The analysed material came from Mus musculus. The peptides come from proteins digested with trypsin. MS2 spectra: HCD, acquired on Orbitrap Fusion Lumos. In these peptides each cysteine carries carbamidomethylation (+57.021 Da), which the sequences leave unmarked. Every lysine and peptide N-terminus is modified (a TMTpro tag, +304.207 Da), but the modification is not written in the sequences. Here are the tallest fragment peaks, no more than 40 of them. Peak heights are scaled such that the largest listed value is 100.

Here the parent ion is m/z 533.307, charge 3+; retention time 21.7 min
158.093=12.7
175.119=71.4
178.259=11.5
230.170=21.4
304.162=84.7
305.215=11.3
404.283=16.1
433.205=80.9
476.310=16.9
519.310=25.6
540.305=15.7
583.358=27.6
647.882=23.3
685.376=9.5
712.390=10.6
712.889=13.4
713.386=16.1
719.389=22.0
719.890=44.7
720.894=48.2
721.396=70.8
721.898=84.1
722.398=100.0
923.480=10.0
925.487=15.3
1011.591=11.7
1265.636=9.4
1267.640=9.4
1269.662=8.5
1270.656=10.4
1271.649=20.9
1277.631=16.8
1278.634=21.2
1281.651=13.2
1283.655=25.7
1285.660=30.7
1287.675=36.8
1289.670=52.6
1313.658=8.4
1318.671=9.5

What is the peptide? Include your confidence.
  VDKVDEER, 99%

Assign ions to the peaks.
158.09,y1-NH3
175.12,y1
304.16,y2
305.22,whole tag
404.28,b1
433.21,y3
476.31,b3++
519.31,b2
540.31,y6++
583.36,b5++
647.88,b6++

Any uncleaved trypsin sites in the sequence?
1: after K3.

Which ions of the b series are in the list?
b1, b2, b3, b5 and b6.

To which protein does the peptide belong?
Troponin I, cardiac muscle (Tnni3, P48787), residues 105 to 112.

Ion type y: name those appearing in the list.
y1, y2, y3 and y6.